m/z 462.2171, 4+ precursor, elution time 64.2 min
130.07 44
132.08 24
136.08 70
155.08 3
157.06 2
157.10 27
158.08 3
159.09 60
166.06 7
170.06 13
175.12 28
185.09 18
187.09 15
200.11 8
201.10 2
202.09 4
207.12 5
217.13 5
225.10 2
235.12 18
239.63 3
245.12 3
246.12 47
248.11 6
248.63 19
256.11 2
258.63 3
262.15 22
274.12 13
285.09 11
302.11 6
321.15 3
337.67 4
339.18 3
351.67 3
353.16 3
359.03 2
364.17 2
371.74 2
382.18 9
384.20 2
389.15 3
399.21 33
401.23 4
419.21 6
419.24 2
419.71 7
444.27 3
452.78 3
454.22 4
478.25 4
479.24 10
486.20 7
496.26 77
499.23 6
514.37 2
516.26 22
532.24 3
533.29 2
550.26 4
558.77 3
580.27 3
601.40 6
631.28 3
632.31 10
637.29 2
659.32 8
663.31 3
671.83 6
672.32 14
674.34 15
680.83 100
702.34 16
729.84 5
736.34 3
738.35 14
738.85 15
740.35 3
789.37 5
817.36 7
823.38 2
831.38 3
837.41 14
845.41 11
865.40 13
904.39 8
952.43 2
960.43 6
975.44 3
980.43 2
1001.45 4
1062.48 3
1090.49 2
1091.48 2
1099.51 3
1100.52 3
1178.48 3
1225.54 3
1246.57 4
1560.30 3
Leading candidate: PSWDPFRDWYPHSR, 99%
Mods: none; Explained intensity: 73%; Species: Homo sapiens; Precursor neutral mass: 1844.839 Da
Peak labels: 680.83 = y10^2 | 496.26 = y4 | 136.08 = imm. Y | 159.09 = imm. W | 246.12 = internal SW-28 | 399.21 = y3 | 175.12 = y1 | 157.10 = a2 | 262.15 = y2 | 516.26 = internal DPFR | 248.63 = y4^2 | 235.12 = internal PH | 185.09 = b2 | 702.34 = internal PFRDW | 738.85 = y11^2 isotope | 738.35 = y11^2 | 672.32 = y10-17^2 | 865.40 = internal PFRDWY | 274.12 = internal SW | 845.41 = y6 | 632.31 = y9^2 | 479.24 = y4-17 | 382.18 = y3-17 | 200.11 = y3^2 | 659.32 = y5 | 486.20 = b4 | 960.43 = y7 | 671.83 = y10-18^2 | 419.21 = internal FRD | 302.11 = internal WD | 729.84 = y11-17^2 | 207.12 = internal PH-28 | 1001.45 = b8 | 401.23 = internal PFR | 1246.57 = y9-17 | 478.25 = y4-18 | 454.22 = y10^3 | 550.26 = y8-17^2 | 389.15 = internal SWD | 831.38 = y12^2 | 353.16 = b3-18 | 1100.52 = y8-17 isotope | 245.12 = y2-17 | 1099.51 = y8-17 | 558.77 = y8^2 | 239.63 = y4-18^2 | 225.10 = internal HS | 256.11 = internal SW-18

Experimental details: The material is from Homo sapiens. Recorded for this sample: clinical group: histologically normal; time: fetal; material: heart; extract: SDS-PAGE gel protein fractionation; method: gel fractionation, LTQ Orbitrap Velos; fraction: 20. Fragmentation = HCD.